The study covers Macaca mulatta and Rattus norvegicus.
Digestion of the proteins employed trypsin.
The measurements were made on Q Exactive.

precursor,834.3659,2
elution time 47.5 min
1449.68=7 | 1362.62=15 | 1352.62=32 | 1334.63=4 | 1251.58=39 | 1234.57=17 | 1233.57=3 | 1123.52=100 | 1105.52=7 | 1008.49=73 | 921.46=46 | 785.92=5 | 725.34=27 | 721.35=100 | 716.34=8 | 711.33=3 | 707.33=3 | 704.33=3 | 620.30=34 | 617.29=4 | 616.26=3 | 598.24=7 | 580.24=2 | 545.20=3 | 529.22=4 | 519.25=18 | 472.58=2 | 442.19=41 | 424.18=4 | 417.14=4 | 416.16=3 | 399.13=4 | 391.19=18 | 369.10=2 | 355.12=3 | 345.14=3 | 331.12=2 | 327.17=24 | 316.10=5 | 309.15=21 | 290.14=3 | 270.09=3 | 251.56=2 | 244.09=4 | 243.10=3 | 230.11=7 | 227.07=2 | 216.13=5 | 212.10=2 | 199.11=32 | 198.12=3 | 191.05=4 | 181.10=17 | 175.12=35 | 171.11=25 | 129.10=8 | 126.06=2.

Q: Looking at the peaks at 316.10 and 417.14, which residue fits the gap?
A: Taking the difference yields 101.04, in agreement with threonine (T), residue mass 101.05.

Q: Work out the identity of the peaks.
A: 175.12 = y1 +R | 290.14 = y2 +D | 391.19 = y3 +T | 519.25 = y4 +Q | 620.30 = y5 +T | 721.35 = y6 +T | 921.46 = y8 +SI | 1008.49 = y9 +S | 1123.52 = y10 +D | 1251.58 = y11 +Q | 1352.62 = y12 +T | 1449.68 = y13 +P | 725.34 = y13++ | 316.10 = b3 +DCP | 417.14 = b4 +T | 545.20 = b5 +Q | 704.33 = y6-NH3 | 1105.52 = y10-H2O | 1233.57 = y11-H2O | 617.29 = y11-H2O++ | 1334.63 = y12-H2O | 716.34 = y13-H2O++ | 399.13 = b4-H2O | 191.05 = a2 | 171.11 = int PT-CO | 181.10 = int PT-H2O | 199.11 = int PT | 212.10 = int TQ-H2O | 230.11 = int TQ | 244.09 = int QD | 309.15 = int PTQ-H2O | 327.17 = int PTQ | 331.12 = int QDS | 345.14 = int TQD | 442.19 = int PTQD | 529.22 = int PTQDS | 616.26 = int PTQDSS

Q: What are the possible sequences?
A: DCPTQDSSITTQTDR (almost certain)

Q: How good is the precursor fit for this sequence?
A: m/z (calc) = 834.3625; error = +4.1 ppm.